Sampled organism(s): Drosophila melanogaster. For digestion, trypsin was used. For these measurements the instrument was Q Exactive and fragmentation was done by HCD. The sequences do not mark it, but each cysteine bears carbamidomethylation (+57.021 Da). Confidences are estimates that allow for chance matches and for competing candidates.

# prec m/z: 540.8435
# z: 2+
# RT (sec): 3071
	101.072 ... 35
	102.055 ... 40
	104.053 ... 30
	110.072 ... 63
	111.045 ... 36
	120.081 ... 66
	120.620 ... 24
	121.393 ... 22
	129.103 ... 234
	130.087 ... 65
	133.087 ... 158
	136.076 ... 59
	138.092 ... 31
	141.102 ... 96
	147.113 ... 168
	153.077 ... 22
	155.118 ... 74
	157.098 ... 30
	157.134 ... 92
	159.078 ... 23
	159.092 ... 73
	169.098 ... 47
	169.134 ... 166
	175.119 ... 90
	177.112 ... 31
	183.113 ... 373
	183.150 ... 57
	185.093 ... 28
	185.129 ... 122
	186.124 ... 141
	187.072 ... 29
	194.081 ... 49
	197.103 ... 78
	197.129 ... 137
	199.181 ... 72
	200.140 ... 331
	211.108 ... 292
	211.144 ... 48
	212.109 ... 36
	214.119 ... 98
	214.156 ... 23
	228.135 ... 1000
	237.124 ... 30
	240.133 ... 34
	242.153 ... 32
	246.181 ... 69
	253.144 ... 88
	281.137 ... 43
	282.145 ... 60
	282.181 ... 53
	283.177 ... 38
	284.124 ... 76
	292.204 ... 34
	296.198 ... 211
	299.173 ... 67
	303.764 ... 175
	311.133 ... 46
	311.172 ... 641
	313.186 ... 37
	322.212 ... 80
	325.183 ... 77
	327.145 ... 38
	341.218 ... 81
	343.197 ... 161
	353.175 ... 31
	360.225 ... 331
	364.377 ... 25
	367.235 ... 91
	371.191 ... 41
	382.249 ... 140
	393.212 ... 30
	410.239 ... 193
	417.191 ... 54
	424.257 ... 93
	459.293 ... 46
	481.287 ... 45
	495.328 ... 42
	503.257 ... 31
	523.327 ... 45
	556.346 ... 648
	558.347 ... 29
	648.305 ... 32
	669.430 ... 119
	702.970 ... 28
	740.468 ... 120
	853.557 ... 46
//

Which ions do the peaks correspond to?
y1-18 (129.103), y1-17 (130.087), y1 (147.113), a2 (200.140), b2-17 (211.108), b2 (228.135), y2 (246.181), internal-ALP (282.181), internal-NIA (299.173), internal-PVN (311.172), internal-VNV (313.186), b3 (341.218), y3-17 (343.197), y3 (360.225), internal-PVNV (410.239), internal-LPVN (424.257), y4 (459.293), y5 (556.346), y6 (669.430), y7 (740.468), y8 (853.557)

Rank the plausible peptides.
LNIALPVNVK
Estimated probability: 0.99
Other contenders: -

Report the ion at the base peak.
mz=228.135; ion=b2; description=the first 2 residues (LN), charge 1+